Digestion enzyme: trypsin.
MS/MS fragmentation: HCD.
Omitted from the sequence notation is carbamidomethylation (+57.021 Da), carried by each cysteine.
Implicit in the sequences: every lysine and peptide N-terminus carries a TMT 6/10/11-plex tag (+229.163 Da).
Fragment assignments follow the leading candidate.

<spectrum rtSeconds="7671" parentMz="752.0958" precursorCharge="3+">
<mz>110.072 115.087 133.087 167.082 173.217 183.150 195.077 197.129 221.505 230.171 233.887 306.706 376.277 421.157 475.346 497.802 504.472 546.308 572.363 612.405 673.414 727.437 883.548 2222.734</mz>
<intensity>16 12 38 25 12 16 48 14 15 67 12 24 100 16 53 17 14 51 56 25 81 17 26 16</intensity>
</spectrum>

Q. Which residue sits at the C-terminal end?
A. Lysine, written K.

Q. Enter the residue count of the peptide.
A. A total of 16 residues.

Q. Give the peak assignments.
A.
m/z 110.072: imm(H)
m/z 197.129: int(PV)
m/z 230.171: cleaved tag
m/z 306.706: y3++
m/z 376.277: y1
m/z 475.346: y2
m/z 497.802: y7++
m/z 572.363: b3
m/z 612.405: y3
m/z 673.414: b4
m/z 727.437: y4
m/z 883.548: b6

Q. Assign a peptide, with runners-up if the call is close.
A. TLQTPLLPS(+79.97)PVADHVK [0.99]